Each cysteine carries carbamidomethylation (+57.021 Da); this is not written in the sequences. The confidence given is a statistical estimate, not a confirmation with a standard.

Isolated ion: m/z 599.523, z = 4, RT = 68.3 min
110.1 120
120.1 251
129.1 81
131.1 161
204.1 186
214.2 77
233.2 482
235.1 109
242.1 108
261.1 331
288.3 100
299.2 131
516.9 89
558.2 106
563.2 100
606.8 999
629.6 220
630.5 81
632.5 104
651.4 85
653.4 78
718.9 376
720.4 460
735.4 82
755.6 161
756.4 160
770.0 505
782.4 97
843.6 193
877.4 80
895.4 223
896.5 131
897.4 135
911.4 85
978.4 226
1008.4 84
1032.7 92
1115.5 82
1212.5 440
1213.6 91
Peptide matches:
  LQN[Deamidated]GDLDHMIPQHCSSELDGK 85%
Modified residues: deamidation on N3
Monoisotopic mass: 2394.0580 Da
Share of listed intensity explained: 24%
Cleavages seen: 6 of 20
Taxon: Homo sapiens
Order not fixed by the main ion series: L1-Q2, N3-I10, P11-Q12, S15-D19, G20-K21
Fragment assignments: 204.1: y2 +GK, 735.4: y7, 895.4: y8 +C, 1032.7: y9 +H, 516.9: y9++, 629.6: y11++ +PQ, 718.9: y19+++, 242.1: b2 +LQ, 129.1: y1-H2O, 1008.4: b9-NH3, 214.2: a2, 110.1: imm. H, 896.5: y8 iso1

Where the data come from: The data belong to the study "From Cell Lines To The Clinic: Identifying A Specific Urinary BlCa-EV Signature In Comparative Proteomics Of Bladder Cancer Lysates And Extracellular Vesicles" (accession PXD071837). Source organism: Homo sapiens. The proteins had been digested by trypsin. Mass spectrometer: Orbitrap Eclipse. Fragmentation method: HCD. Low-resolution MS/MS; allow 0.5 m/z on fragment masses.